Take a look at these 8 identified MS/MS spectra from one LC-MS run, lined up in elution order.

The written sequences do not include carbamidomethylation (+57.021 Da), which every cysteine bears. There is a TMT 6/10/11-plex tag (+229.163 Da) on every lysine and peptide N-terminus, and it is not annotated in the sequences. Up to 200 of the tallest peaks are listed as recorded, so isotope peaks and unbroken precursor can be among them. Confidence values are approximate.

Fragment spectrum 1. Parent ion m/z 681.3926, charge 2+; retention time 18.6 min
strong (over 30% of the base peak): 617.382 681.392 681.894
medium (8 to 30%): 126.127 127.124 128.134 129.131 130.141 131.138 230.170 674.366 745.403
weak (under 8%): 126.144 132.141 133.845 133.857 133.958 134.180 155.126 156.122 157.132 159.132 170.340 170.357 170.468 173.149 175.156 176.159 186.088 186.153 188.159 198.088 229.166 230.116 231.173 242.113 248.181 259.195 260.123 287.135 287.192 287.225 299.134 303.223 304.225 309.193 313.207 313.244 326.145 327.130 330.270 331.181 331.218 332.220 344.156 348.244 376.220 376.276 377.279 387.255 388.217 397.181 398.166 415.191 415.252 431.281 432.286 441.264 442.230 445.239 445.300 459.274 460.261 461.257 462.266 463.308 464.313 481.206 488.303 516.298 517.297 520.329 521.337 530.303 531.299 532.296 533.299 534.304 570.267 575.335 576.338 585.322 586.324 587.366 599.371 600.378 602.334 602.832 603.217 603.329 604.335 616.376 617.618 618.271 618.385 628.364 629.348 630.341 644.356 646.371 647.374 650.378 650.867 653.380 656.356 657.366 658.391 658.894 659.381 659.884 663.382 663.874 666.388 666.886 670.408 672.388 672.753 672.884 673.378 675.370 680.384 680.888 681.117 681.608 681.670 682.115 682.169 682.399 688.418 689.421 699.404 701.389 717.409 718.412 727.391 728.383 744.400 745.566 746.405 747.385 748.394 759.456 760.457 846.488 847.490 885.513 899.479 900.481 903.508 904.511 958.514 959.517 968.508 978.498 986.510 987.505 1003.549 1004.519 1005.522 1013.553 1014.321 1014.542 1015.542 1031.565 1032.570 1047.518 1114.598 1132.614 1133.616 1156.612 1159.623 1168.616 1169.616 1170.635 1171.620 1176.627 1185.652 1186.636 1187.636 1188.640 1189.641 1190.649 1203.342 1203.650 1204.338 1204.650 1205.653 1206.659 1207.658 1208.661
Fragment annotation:
y1	376.276
y2	463.308
y3	520.329
y4	617.382
y5	688.418
y6	759.456
y7	846.488
y8	903.508
y9	1031.565
b1	331.218
b2	459.274
b3	516.298
b4	603.329
b5	674.366
b6	745.403
b8	899.479
b9	986.510
y2-H2O	445.300
y4-H2O	599.371
y5-H2O	670.408
y9-H2O	1013.553
y9-NH3	1014.542
b2-H2O	441.264
b4-H2O	585.322
b5-H2O	656.356
b6-H2O	727.391
b6-NH3	728.383
a1	303.223
a2	431.281
a3	488.303
a4	575.335
a5	646.371
a6	717.409
a9	958.514
prec-H2O++	672.388
prec++	681.392
int. QG	186.088
int. PGS	242.113
int. GSAA	287.135
int. QGSA	344.156
cleaved tag	230.170
reporter ion	126.127
reporter ion	127.124
reporter ion	128.134
reporter ion	129.131
reporter ion	130.141
reporter ion	131.138
reporter ion isotope	132.141
cleaved tag isotope	231.173
a1 isotope	304.225
b1 isotope	332.220
y1 isotope	377.279
a2 isotope	432.286
y2 isotope	464.313
b3 isotope	517.297
y3 isotope	521.337
a4 isotope	576.338
b4-H2O isotope	586.324
y4-H2O isotope	600.378
b4 isotope	604.335
y4 isotope	618.385
a5 isotope	647.374
b5-H2O isotope	657.366
prec-H2O++ isotope	672.884
b5 isotope	675.370
prec++ isotope	681.894
prec++ 2nd isotope	682.399
y5 isotope	689.421
a6 isotope	718.412
b6 isotope	746.405
y6 isotope	760.457
y7 isotope	847.490
b8 isotope	900.481
y8 isotope	904.511
a9 isotope	959.517
b9 isotope	987.505
y9-NH3 isotope	1015.542
y9 isotope	1032.570
Proposed sequence: TQGSAAPGSK
Chance of being right: 99%
Modified residues: only the fixed ones
Calculated monoisotopic mass: 1360.7716 Da
Cleavages seen: 9 of 9
Stretches of unproven order: none

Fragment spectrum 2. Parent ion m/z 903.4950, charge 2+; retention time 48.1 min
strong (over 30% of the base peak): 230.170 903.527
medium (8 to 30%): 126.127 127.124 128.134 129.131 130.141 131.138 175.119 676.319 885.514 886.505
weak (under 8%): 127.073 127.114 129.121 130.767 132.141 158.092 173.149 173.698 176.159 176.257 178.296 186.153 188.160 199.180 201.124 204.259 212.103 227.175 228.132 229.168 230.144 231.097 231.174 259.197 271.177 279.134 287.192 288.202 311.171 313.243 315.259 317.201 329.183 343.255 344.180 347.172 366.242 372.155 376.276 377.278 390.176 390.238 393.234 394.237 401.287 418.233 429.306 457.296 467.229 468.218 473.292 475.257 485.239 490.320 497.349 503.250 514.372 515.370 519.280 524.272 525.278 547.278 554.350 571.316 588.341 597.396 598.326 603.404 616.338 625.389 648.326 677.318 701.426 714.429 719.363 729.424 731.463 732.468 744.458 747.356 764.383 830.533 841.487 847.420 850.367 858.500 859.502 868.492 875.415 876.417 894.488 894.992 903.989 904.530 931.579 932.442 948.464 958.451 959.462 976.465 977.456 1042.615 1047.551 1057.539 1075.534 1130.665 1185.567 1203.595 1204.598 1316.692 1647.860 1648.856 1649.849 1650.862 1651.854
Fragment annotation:
y1	376.276
y2	490.320
y3	603.404
y4	731.463
y5	830.533
y6	931.579
b1	287.192
b2	418.233
b3	547.278
b4	676.319
b5	747.356
b6	875.415
b7	976.465
b8	1075.534
b9	1203.595
y2-NH3	473.292
y7-NH3	1042.615
b7-H2O	958.451
a1	259.197
a2	390.238
a3	519.280
a4	648.326
a5	719.363
a6	847.420
a7	948.464
prec-H2O++	894.488
prec-NH3++	894.992
int. QTV-H2O	311.171
int. QTV	329.183
cleaved tag	230.170
reporter ion	126.127
reporter ion	127.124
reporter ion	128.134
reporter ion	129.131
reporter ion	130.141
reporter ion	131.138
reporter ion isotope	132.141
cleaved tag isotope	231.174
y1 isotope	377.278
b4 isotope	677.318
y4 isotope	732.468
b6 isotope	876.417
b7-H2O isotope	959.462
b9 isotope	1204.598
Proposed sequence: GMEEAQTVQLNK
Chance of being right: 99%
Modified residues: only the fixed ones
Calculated monoisotopic mass: 1804.9759 Da
Cleavages seen: 11 of 11
Stretches of unproven order: none

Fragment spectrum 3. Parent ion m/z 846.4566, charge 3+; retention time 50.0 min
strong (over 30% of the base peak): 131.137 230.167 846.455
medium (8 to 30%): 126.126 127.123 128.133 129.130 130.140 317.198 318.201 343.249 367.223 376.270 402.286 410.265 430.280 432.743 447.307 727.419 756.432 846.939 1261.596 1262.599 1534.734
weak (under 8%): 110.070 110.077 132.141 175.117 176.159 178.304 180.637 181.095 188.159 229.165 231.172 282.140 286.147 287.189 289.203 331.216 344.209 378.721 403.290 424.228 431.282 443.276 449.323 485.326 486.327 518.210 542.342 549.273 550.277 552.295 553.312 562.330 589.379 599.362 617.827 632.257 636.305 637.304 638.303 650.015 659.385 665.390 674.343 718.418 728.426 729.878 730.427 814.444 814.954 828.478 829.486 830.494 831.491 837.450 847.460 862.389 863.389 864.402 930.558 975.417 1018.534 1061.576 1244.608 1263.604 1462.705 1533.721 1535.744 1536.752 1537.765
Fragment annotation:
y1	376.270
y2	447.307
y3	562.330
y4	659.385
y5	756.432
y5++	378.721
b1	344.209
b2	443.276
b3	542.342
b4	599.362
b5	727.419
b6++	432.743
b8++	553.312
b9++	617.827
y2-NH3	430.280
b6-NH3++	424.228
imm. H	110.070
cleaved tag	230.167
reporter ion	126.126
reporter ion	127.123
reporter ion	128.133
reporter ion	129.130
reporter ion	130.140
reporter ion	131.137
reporter ion isotope	132.141
cleaved tag isotope	231.172
y2-NH3 isotope	431.282
b5 isotope	728.426
Proposed sequence: NVVGQHLQEM(+15.99)GTIEPPDAK
Chance of being right: 90%
Modified residues: oxidation on M10
Calculated monoisotopic mass: 2536.3361 Da
Cleavages seen: 13 of 18
Stretches of unproven order: L7-Q8, M10-E14

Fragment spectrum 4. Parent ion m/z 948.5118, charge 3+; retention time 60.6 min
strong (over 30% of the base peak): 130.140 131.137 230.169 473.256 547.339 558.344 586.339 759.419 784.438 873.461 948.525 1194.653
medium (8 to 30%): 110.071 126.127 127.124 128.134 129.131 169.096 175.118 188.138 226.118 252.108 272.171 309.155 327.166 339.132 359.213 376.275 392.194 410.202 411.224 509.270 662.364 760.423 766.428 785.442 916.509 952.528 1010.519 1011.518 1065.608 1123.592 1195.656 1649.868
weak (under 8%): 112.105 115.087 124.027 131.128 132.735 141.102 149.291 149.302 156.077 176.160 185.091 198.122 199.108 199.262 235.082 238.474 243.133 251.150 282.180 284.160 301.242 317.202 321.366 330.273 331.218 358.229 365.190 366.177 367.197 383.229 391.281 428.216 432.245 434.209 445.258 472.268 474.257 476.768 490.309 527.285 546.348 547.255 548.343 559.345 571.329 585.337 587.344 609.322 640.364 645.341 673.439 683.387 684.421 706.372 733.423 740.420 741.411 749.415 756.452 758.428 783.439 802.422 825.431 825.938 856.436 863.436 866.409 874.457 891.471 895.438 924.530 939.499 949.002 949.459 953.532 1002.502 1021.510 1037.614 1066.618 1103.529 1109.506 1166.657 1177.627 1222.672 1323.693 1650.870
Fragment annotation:
y1	376.275
y3	547.339
y4	662.364
y5	759.419
y6	873.461
y7	1010.519
y9	1222.672
y13	1649.868
b1	359.213
b2	473.256
b3	586.339
b4	683.387
b5	784.438
b7	952.528
b8	1065.608
b9	1194.653
y4-NH3	645.341
y5-H2O	741.411
y6-NH3	856.436
b5-H2O	766.428
a1	331.218
a2	445.258
a3	558.344
a7	924.530
a8	1037.614
a9	1166.657
int. PA-CO	141.102
int. PA	169.096
int. PQ-CO	198.122
int. PT	199.108
int. PQ	226.118
int. LE	243.133
int. IH	251.150
int. HN	252.108
int. PAL	282.180
int. PQT-H2O	309.155
int. PQT	327.166
int. IHN	365.190
int. PTPA	367.197
int. TPAL	383.229
int. PALE	411.224
int. PQTT	428.216
int. PQTTV	527.285
int. PTPALE	609.322
int. PQTTVI	640.364
imm. H	110.071
cleaved tag	230.169
reporter ion	126.127
reporter ion	127.124
reporter ion	128.134
reporter ion	129.131
reporter ion	130.140
reporter ion	131.137
b2 isotope	474.257
y3 isotope	548.343
a3 isotope	559.345
b3 isotope	587.344
y5 isotope	760.423
b5 isotope	785.442
y6 isotope	874.457
b7 isotope	953.532
y7 isotope	1011.518
b8 isotope	1066.618
b9 isotope	1195.656
y13 isotope	1650.870
Proposed sequence: ENIPTPALEPQTTVIHNPDGNK
Chance of being right: 99%
Modified residues: only the fixed ones
Calculated monoisotopic mass: 2842.5231 Da
Cleavages seen: 15 of 21
Stretches of unproven order: P6-A7, P10-T13, V14-I15, G20-N21

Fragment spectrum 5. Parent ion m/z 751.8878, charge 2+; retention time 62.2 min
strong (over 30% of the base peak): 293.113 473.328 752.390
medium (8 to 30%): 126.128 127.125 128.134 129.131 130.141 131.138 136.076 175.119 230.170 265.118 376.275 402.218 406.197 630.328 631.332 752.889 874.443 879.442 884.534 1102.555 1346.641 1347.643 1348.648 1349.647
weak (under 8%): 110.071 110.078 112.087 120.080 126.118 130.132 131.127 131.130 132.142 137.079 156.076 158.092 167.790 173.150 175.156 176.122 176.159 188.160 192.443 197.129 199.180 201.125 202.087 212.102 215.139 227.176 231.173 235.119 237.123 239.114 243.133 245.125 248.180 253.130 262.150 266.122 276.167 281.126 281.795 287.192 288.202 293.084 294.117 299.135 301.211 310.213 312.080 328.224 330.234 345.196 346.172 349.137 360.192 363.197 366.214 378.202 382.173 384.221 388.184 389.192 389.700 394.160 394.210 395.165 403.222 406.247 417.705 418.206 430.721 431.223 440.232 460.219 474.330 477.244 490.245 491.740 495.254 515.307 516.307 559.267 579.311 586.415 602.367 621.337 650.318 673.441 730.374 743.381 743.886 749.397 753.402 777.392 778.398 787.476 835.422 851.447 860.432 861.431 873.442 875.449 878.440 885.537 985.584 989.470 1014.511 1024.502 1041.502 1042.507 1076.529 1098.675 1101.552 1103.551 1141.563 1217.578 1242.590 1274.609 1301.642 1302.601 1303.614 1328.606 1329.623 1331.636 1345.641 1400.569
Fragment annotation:
y1	175.119
y2	262.150
y3	363.197
y7	873.442
y9	1101.552
b1	287.192
b2	402.218
b3	515.307
b4	630.328
b5	777.392
b6	878.440
b7	1041.502
y1-NH3	158.092
y2-NH3	245.125
y3-NH3	346.172
b6-H2O	860.432
a5	749.397
prec-NH3++	743.381
imm. R-NH3	112.087
imm. F	120.080
imm. Y	136.076
cleaved tag	230.170
reporter ion	126.118
reporter ion	126.128
reporter ion	127.125
reporter ion	128.134
reporter ion	129.131
reporter ion	130.132
reporter ion	130.141
reporter ion	131.130
reporter ion	131.138
reporter ion isotope	132.142
imm. Y isotope	137.079
y1 isotope	176.122
cleaved tag isotope	231.173
b2 isotope	403.222
b4 isotope	631.332
prec-NH3++ isotope	743.886
Proposed sequence: GDLDFTYVTSR
Chance of being right: 99%
Modified residues: only the fixed ones
Calculated monoisotopic mass: 1501.7616 Da
Cleavages seen: 10 of 10
Stretches of unproven order: none

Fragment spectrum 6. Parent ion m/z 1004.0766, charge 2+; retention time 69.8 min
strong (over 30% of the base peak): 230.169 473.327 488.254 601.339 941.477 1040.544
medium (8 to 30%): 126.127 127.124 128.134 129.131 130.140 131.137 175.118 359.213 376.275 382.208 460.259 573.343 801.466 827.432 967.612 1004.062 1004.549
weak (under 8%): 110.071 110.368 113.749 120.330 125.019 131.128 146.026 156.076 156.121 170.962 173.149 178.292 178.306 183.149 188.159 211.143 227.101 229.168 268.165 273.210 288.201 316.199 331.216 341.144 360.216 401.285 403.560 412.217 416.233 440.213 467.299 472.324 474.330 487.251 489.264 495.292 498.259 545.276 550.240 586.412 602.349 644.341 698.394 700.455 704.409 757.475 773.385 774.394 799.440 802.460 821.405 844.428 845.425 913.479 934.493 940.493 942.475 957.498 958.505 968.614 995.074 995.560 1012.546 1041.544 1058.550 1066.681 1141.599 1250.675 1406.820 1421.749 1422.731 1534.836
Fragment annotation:
y1	376.275
y2	473.327
y3	586.412
y4	700.455
y5	757.475
y7	967.612
y8	1066.681
y11	1406.820
b1	359.213
b2	488.254
b3	601.339
b4	698.394
b5	827.432
b6	941.477
b7	1040.544
b9	1250.675
b11	1421.749
b12	1534.836
a1	331.216
a2	460.259
a3	573.343
a5	799.440
a6	913.479
a7	1012.546
prec-H2O++	995.074
prec-NH3++	995.560
int. LP-CO	183.149
int. LP	211.143
int. PE	227.101
int. PIG	268.165
int. PEN	341.144
int. PIGN	382.208
int. PENV	440.213
int. PIGNI	495.292
cleaved tag	230.169
reporter ion	126.127
reporter ion	127.124
reporter ion	128.134
reporter ion	129.131
reporter ion	130.140
reporter ion	131.137
b1 isotope	360.216
y2 isotope	474.330
b6 isotope	942.475
y7 isotope	968.614
b7 isotope	1041.544
Proposed sequence: EELPENVPIGNIPK
Chance of being right: 99%
Modified residues: only the fixed ones
Calculated monoisotopic mass: 2006.1454 Da
Cleavages seen: 12 of 13
Stretches of unproven order: P8-I9

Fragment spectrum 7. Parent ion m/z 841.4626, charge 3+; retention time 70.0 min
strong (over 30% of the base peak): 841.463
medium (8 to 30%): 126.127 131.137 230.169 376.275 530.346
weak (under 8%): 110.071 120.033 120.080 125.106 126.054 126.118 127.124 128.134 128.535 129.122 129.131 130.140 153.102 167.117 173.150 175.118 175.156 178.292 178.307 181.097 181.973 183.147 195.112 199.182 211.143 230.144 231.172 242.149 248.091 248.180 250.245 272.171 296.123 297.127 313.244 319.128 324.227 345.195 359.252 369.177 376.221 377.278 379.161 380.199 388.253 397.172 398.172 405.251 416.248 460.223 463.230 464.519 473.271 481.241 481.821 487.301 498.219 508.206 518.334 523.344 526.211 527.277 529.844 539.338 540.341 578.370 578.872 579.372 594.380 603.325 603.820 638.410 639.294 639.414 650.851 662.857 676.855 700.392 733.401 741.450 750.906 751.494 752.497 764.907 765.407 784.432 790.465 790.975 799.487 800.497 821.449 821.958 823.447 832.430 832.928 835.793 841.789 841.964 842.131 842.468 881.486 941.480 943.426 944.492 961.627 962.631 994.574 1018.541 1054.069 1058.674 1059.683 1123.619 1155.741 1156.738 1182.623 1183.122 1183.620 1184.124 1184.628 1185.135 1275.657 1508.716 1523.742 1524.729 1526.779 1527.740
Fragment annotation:
y1	175.118
y4	487.301
y7	784.432
y8	881.486
y9	994.574
y10	1123.619
y12++	790.465
y17++	1054.069
b1	416.248
b2	473.271
b6	943.426
b7++	650.851
b8++	700.392
b9++	764.907
b10++	821.449
b14++	1018.541
y11-NH3++	603.325
a1	388.253
prec-NH3+++	835.793
prec+++	841.463
cleaved tag	230.169
reporter ion	126.118
reporter ion	126.127
reporter ion	127.124
reporter ion	128.134
reporter ion	129.131
reporter ion	130.140
reporter ion	131.137
cleaved tag isotope	231.172
b9++ isotope	765.407
b10++ isotope	821.958
Proposed sequence: WGPEEDKVELPPAELAQR
Chance of being right: 90%
Modified residues: only the fixed ones
Calculated monoisotopic mass: 2521.3582 Da
Cleavages seen: 10 of 17
Stretches of unproven order: P3-D6, P12-E14, L15-Q17

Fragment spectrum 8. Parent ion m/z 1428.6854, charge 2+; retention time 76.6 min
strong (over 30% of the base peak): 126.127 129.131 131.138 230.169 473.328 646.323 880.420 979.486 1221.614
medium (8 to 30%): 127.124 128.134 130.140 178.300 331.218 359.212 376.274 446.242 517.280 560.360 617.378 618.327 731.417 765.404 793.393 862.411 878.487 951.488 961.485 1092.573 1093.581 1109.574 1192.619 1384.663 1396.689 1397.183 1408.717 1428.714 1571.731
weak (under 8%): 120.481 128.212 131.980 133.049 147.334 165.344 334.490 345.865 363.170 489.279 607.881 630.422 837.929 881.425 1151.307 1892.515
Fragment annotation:
y1	376.274
y2	473.328
y3	560.360
y4	617.378
y5	731.417
y6	878.487
y9	1109.574
b1	359.212
b2	446.242
b3	517.280
b4	646.323
b5	793.393
b6	880.420
b7	979.486
b8	1092.573
b9	1221.614
b10	1384.663
y10-CH4SO	1192.619
b6-H2O	862.411
b7-H2O	961.485
a1	331.218
a3	489.279
a4	618.327
a7	951.488
prec-CH4SO++	1396.689
cleaved tag	230.169
reporter ion	126.127
reporter ion	127.124
reporter ion	128.134
reporter ion	129.131
reporter ion	130.140
reporter ion	131.138
b6 isotope	881.425
b8 isotope	1093.581
prec-CH4SO++ isotope	1397.183
Proposed sequence: ESAEFSVLEYSEM(+15.99)GSSFNGSPK
Chance of being right: 99%
Modified residues: oxidation on M13
Calculated monoisotopic mass: 2855.3577 Da
Cleavages seen: 17 of 21
Stretches of unproven order: S11-M13, G14-S16

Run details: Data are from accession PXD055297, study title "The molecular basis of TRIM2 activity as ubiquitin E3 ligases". Species listed for the study: Homo sapiens and Mus musculus. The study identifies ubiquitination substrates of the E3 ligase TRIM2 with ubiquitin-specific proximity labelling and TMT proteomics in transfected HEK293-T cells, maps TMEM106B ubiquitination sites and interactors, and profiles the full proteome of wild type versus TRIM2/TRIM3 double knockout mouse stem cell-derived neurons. Recorded for this sample: method: TMT isobaric labelling, high pH reversed-phase fractionation, nanoLC-MS/MS DDA; fraction: fraction 10. Proteins were proteolysed with trypsin. Fragmentation technique: HCD.